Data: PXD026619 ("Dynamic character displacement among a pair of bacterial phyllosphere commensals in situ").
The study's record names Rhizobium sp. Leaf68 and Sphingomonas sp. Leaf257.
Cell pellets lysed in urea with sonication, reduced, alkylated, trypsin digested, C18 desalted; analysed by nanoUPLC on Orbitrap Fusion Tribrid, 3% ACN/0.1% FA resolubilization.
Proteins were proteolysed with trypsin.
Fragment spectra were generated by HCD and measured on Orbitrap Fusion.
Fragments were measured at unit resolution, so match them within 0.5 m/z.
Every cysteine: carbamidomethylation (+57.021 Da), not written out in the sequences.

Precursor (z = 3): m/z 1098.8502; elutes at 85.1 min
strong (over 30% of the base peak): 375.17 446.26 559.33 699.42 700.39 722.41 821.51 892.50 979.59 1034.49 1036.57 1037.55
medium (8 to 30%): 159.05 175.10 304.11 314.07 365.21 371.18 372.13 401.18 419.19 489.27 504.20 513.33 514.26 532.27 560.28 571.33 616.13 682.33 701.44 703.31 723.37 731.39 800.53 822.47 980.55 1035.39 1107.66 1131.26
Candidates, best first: {"VTMSLGDTNDPPAAGSGGSWGAASAGSAVYLAAER": 0.90}
Modified residues: none | Monoisotopic mass: 3293.5259 Da | Explained intensity: 72% | Cleavages seen: 14 of 34 | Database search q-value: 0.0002 | From protein: Xanthine dehydrogenase family protein molybdopterin-binding subunit (N4G62_02770, A0ABU5LM02) | Position in protein: 506-540 | Stretches of unproven order: V1-S4, G6-D10, P11-S24
Annotated peaks:
immonium W 159.05
y1 175.10
y2 304.11
b3-18 314.07
y3 375.17
b4-18 401.18
b4 419.19
y4 446.26
b5-18 514.26
b5 532.27
y5 559.33
y5 iso1 560.28
b6-18 571.33
y6 722.41
y6 iso1 723.37
y7 821.51
y7 iso1 822.47
y8 892.50
y9 979.59
y9 iso1 980.55
b10 1034.49
b10 iso1 1035.39
y10 1036.57
y10 iso1 1037.55
y11 1107.66
y25^2 1131.26